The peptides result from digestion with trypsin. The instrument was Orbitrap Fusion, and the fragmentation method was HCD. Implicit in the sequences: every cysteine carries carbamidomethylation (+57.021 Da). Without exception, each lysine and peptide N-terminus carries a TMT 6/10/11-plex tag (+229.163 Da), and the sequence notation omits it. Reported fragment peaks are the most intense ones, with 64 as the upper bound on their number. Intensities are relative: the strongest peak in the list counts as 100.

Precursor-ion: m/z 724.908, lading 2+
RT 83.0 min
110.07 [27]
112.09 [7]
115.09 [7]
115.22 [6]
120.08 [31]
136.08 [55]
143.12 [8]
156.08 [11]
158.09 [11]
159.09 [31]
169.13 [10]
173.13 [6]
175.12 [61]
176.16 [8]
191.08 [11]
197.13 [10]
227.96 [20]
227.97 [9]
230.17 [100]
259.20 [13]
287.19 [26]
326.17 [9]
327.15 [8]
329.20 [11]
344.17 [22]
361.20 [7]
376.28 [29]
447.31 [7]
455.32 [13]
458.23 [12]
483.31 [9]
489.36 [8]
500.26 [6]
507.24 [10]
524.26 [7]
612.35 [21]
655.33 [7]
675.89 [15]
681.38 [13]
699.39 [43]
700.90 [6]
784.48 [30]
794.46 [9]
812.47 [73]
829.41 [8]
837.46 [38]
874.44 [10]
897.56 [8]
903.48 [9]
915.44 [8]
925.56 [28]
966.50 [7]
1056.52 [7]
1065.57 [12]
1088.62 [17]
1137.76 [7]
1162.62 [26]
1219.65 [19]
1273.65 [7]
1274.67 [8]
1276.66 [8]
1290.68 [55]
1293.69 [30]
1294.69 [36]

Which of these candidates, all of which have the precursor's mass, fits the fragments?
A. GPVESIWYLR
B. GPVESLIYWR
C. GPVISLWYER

B, GPVESLIYWR. b and y ions with a match: 10 for A, 14 for B and 6 for C.

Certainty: very high
Marked peaks:
- R-NH3 immonium, 112.09
- Y immonium, 136.08
- y1-NH3, 158.09
- W immonium, 159.09
- internal-PV-CO, 169.13
- y1, 175.12
- internal-PV, 197.13
- cleaved tag, 230.17
- a1, 259.20
- b1, 287.19
- internal-PVE, 326.17
- y2-NH3, 344.17
- y2, 361.20
- a3, 455.32
- b3, 483.31
- y3-NH3, 507.24
- y3, 524.26
- b4, 612.35
- b5-H2O, 681.38
- b5, 699.39
- a6, 784.48
- b6-H2O, 794.46
- b6, 812.47
- y6, 837.46
- a7, 897.56
- b7, 925.56
- y7, 966.50
- y8, 1065.57
- b8, 1088.62
- y9, 1162.62